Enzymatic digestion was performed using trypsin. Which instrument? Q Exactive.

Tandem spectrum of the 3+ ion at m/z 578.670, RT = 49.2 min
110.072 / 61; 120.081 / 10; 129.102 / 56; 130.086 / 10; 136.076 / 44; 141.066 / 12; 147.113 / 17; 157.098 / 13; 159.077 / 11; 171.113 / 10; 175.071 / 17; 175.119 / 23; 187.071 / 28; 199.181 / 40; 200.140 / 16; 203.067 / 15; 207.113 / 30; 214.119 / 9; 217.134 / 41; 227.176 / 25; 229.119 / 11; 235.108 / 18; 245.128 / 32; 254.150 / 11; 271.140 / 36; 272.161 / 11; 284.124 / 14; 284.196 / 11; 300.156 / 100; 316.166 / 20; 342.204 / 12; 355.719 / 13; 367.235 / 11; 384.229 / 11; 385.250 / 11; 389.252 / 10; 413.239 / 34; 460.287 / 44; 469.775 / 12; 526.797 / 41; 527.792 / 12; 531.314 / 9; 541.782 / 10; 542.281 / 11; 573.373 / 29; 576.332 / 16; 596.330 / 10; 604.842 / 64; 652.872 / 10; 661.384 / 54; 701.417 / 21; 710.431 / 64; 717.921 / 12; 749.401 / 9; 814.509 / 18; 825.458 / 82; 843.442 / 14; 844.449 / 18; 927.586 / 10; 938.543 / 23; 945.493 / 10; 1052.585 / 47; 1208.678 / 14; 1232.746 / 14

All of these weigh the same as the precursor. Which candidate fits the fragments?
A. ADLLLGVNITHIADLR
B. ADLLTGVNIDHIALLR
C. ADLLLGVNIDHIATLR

C.

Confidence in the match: 0.99
Ion assignments:
- y1, 175.119
- y3, 389.252
- y4, 460.287
- y5, 573.373
- y6, 710.431
- y6++, 355.719
- y7, 825.458
- y8, 938.543
- y8++, 469.775
- y9, 1052.585
- y9++, 526.797
- y10++, 576.332
- y11, 1208.678
- y11++, 604.842
- y12++, 661.384
- y13++, 717.921
- b2, 187.071
- b3, 300.156
- b4, 413.239
- y11-NH3++, 596.330
- y12-NH3++, 652.872
- a2, 159.077
- a3, 272.161
- internal GV-CO, 129.102
- internal GV, 157.098
- internal LG, 171.113
- internal LL-CO, 199.181
- internal VN, 214.119
- internal LL, 227.176
- internal DL, 229.119
- internal GVN, 271.140
- internal LLG, 284.196
- internal DLL, 342.204
- imm. H, 110.072
Probably mixed in: DSVPFAPLHNPAHLIGIAEALK/4 at m/z 578.32, with y1 147.113, b2 203.067, y5 531.314, y7 701.417, y8 814.509, y9 927.586